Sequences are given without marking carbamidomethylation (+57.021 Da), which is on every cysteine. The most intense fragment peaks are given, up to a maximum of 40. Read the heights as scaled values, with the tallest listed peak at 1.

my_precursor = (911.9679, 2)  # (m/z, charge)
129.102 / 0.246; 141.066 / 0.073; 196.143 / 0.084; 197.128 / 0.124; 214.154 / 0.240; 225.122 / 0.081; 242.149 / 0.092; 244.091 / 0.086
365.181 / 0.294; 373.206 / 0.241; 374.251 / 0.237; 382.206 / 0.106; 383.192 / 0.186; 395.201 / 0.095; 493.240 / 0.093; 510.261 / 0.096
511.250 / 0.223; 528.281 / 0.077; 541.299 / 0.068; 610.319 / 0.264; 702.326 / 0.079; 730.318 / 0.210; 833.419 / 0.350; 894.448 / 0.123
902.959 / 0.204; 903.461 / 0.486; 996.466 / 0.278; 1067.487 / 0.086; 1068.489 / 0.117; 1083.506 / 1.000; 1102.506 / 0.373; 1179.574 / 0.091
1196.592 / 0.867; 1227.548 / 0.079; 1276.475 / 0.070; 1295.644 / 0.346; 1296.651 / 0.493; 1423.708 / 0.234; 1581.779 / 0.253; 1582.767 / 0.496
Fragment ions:
374.251  y(3)+ +RAK
833.419  y(7)+
996.466  y(8)+ +Y
1083.506  y(9)+ +S
1196.592  y(10)+ +L
1295.644  y(11)+ +V
1423.708  y(12)+ +Q
1581.779  y(14)+ +GT
242.149  b(2)+ +QL
528.281  b(5)+ +GTQ
129.102  y(1)-H2O+
1179.574  y(10)-NH3+
225.122  b(2)-NH3+
382.206  b(4)-H2O+
383.192  b(4)-NH3+
510.261  b(5)-H2O+
511.250  b(5)-NH3+
610.319  b(6)-NH3+
214.154  a(2)+
902.959  p-H2O++
903.461  p-NH3++
244.091  internal EN
1296.651  y(11)+ isotope
Candidate: QLGTQVLSYTENDRAK
Chance of being right: 99%
Close rivals: none
Modifications: none
Formula: C77H127N23O28
Calculated mass: 1821.9221 Da
Matched intensity: 71%
Observed mass: 1821.921 Da

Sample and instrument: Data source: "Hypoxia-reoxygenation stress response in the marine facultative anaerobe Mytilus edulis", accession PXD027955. The sample was taken from Mytilus edulis. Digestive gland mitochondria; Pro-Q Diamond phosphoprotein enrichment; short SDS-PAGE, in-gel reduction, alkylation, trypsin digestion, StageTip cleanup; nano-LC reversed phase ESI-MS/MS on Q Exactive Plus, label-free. Enzymatic digestion was performed using trypsin.